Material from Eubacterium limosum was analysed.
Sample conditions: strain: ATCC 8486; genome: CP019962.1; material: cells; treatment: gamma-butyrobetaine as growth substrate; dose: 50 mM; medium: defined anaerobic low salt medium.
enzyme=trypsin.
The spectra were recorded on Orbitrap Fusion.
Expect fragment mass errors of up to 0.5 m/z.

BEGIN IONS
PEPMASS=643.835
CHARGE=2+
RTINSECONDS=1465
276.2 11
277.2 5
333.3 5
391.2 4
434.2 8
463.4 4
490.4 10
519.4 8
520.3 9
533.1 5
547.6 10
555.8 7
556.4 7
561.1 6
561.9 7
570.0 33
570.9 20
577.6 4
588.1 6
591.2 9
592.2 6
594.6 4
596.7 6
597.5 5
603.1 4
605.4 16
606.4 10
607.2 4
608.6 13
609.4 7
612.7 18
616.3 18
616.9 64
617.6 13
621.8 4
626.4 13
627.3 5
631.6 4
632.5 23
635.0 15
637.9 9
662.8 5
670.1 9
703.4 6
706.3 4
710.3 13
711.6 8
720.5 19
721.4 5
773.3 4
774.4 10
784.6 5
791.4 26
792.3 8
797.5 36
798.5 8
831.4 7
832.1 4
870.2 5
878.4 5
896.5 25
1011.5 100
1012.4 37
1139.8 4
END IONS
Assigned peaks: 333.3 [y3] | 434.2 [y4] | 710.3 [y6] | 797.5 [y7] | 896.5 [y8] | 1011.5 [y9] | 391.2 [b3] | 490.4 [b4] | 878.4 [y8-18] | 276.2 [y2 or b2] | 635.0 [precursor-18^2+] | 798.5 [y7 iso1] | 1012.4 [y9 iso1]
Assignment: FKDVSYITGEK - 99%
Modified residues: none
Monoisotopic mass: 1285.6554 Da
Bonds covered: 6 of 10
Measured neutral mass: 1285.655 Da
Residues the ladder does not order: F1-K2, Y6-I7, G9-K11